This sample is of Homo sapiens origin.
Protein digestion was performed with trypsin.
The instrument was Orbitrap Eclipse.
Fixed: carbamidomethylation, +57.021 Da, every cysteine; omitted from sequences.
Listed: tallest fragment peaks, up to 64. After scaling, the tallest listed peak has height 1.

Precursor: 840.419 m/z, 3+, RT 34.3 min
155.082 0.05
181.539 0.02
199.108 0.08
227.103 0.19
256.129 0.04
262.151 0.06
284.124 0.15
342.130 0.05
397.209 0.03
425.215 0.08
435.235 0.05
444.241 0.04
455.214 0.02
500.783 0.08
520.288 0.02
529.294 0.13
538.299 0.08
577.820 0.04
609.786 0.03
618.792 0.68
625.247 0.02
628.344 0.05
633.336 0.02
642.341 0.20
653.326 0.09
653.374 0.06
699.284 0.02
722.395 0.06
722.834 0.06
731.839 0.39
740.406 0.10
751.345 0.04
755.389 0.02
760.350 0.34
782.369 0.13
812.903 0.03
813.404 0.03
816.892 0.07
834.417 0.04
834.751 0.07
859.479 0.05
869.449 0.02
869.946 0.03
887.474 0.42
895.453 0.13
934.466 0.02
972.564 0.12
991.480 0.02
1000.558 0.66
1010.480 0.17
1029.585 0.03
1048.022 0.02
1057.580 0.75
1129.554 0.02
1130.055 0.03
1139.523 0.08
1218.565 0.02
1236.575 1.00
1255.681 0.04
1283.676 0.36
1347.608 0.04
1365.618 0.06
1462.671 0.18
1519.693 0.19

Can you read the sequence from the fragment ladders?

Precursor: m/z 840.419; charge: 3+; neutral mass: 2518.235 Da.

y series from the C-terminal end, starting value H2O + H+ (19.018):
y2 262.151: +243.133 = tentatively D + K, or R + S, order unknown
y3 425.215: +163.064 = Y
y4 538.299: +113.084 = L/I
y5 653.326: +115.027 = D
y6 782.369: +129.043 = E
y7 895.453: +113.084 = L/I
y8 1010.480: +115.027 = D
y9 1139.523: +129.043 = E
y10 1236.575: +97.052 = P
y11 1365.618: +129.043 = E
y12 1462.671: +97.053 = P
y13 1519.693: +57.022 = G
Difference between MH+ and the last y ion: 999.55 = a gap, left open

b series, reading in from the N-terminus, initial value a proton (1.007):
b(n) 653.374: +652.367 = a gap, left open
b(n) 740.406: +87.032 = S
b(n) 887.474: +147.068 = F
b(n) 1000.558: +113.084 = L/I
b(n) 1057.580: +57.022 = G
b(n) 1283.676: +226.096 = tentatively E + P, order unknown

These singly charged ions give only part of the sequence: <652.367>SFLGPEPEDLEDLY<243.133>. L = Leu or Ile.

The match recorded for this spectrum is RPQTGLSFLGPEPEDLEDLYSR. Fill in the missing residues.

RPQTGL weighs 652.366, for the gap of 652.367.
SR weighs 243.133, for the gap of 243.133.
Its calculated mass is 2518.234 Da, and the precursor gives 2518.235.

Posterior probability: 99%
What each peak is:
- int(GP), 155.08
- int(PE-CO), 199.11
- int(PE), 227.10
- y2, 262.15
- int(GPE), 284.12
- int(PED), 342.13
- int(LGPE), 397.21
- y3, 425.22
- b8-H2O 2+, 435.24
- b8 2+, 444.24
- int(PEDL), 455.21
- b9 2+, 500.78
- y4-H2O, 520.29
- b10 2+, 529.29
- y4, 538.30
- b11 2+, 577.82
- y10-H2O 2+, 609.79
- y10 2+, 618.79
- b12-H2O 2+, 633.34
- b12 2+, 642.34
- y5, 653.33
- b6, 653.37
- int(PEDLED), 699.28
- b7-H2O, 722.40
- y12-H2O 2+, 722.83
- y12 2+, 731.84
- b7, 740.41
- y13-H2O 2+, 751.35
- b14 2+, 755.39
- y13 2+, 760.35
- y6, 782.37
- b15 2+, 812.90
- b15 2+ M+1, 813.40
- y14 2+, 816.89
- parent-H2O 3+, 834.42
- parent-NH3 3+, 834.75
- a8, 859.48
- b16 2+, 869.45
- b16 2+ M+1, 869.95
- b8, 887.47
- y7, 895.45
- a9, 972.56
- b18 2+, 991.48
- b9, 1000.56
- y8, 1010.48
- a10, 1029.59
- b19 2+, 1048.02
- b10, 1057.58
- b20 2+, 1129.55
- b20 2+ M+1, 1130.06
- y9, 1139.52
- y10-H2O, 1218.57
- y10, 1236.58
- a12, 1255.68
- b12, 1283.68
- y11-H2O, 1347.61
- y11, 1365.62
- y12, 1462.67
- y13, 1519.69